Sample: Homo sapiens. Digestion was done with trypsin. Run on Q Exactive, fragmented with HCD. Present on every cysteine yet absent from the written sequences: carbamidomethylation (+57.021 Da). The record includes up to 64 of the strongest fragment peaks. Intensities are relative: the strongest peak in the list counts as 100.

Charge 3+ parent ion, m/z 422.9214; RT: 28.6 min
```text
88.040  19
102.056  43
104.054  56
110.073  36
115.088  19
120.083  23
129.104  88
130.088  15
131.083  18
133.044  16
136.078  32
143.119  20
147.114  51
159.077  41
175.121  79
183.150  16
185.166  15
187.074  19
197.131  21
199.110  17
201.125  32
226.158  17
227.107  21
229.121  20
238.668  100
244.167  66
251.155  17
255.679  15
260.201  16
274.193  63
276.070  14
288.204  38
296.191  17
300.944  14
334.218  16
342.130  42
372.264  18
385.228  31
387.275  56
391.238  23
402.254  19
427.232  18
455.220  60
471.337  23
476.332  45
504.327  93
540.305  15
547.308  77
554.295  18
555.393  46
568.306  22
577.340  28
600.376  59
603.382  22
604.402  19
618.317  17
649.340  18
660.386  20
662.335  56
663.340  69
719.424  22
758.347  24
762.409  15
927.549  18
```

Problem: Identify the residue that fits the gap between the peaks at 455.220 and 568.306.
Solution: The gap equals 113.086 and corresponds to leucine or isoleucine (L/I), which has a residue mass of 113.084.

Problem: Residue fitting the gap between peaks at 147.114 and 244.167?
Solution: Gap: 97.053 | Match: proline (P) | Residue mass: 97.053

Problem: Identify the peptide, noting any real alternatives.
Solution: LPEDLVEVKPK
ID confidence: confident, 99%
Close rivals: none

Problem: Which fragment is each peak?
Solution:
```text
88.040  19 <imm(D)>
102.056  43 <imm(E)>
104.054  56 <?>
110.073  36 <?>
115.088  19 <?>
120.083  23 <?>
129.104  88 <y1-H2O+>
130.088  15 <y1-NH3+>
131.083  18 <?>
133.044  16 <?>
136.078  32 <?>
143.119  20 <?>
147.114  51 <y1+>
159.077  41 <?>
175.121  79 <?>
183.150  16 <a2+>
185.166  15 <?>
187.074  19 <?>
197.131  21 <?>
199.110  17 <?>
201.125  32 <?>
226.158  17 <y2-H2O+>
227.107  21 <?>
229.121  20 <?>
238.668  100 <?>
244.167  66 <y2+>
251.155  17 <?>
255.679  15 <?>
260.201  16 <?>
274.193  63 <?>
276.070  14 <?>
288.204  38 <?>
296.191  17 <?>
300.944  14 <?>
334.218  16 <?>
342.130  42 <?>
372.264  18 <y3+>
385.228  31 <?>
387.275  56 <?>
391.238  23 <?>
402.254  19 <?>
427.232  18 <?>
455.220  60 <b4+>
471.337  23 <y4+>
476.332  45 <?>
504.327  93 <?>
540.305  15 <a5+>
547.308  77 <?>
554.295  18 <?>
555.393  46 <?>
568.306  22 <b5+>
577.340  28 <y10++>
600.376  59 <y5+>
603.382  22 <?>
604.402  19 <?>
618.317  17 <?>
649.340  18 <?>
660.386  20 <?>
662.335  56 <?>
663.340  69 <?>
719.424  22 <?>
758.347  24 <?>
762.409  15 <?>
927.549  18 <y8+>
```